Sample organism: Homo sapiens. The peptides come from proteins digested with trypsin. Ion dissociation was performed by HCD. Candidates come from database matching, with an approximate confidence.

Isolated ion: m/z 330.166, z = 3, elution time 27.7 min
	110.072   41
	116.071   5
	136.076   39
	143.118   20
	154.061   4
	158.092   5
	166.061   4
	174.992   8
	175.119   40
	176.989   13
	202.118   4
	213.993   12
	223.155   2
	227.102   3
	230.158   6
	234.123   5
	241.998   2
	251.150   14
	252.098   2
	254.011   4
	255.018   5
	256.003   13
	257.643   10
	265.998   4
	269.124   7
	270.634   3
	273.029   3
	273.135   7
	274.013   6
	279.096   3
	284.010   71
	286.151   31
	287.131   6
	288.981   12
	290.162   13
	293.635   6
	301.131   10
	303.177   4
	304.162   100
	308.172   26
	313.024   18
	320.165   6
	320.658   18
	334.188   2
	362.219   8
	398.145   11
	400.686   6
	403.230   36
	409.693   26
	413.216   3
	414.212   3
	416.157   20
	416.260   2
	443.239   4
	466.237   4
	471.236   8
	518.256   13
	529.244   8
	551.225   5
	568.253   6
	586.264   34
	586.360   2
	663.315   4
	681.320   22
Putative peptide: GLHYDVQ(deam)R - 99%
Theoretical neutral mass: 987.4774 Da; Matched intensity: 66%; Bonds covered: 7 of 7; Protein match: 5'-nucleotidase domain-containing protein 3 (NT5DC3, Q86UY8); Protein's organism: Homo sapiens; Residues whose order the peaks leave open: none
Labelled peaks:
175.119 y1+
304.162 y2+
403.230 y3+
202.118 y3++
518.256 y4+
681.320 y5+
409.693 y6++
466.237 y7++
308.172 b3+
471.236 b4+
586.264 b5+
293.635 b5++
158.092 y1-NH3+
286.151 y2-H2O+
663.315 y5-H2O+
400.686 y6-H2O++
290.162 b3-H2O+
568.253 b5-H2O+
143.118 a2+
443.239 a4+
223.155 int LH-CO
251.150 int LH
273.135 int HY-CO
279.096 int YD
301.131 int HY
414.212 int LHY
416.157 int HYD
529.244 int LHYD
110.072 H immonium
136.076 Y immonium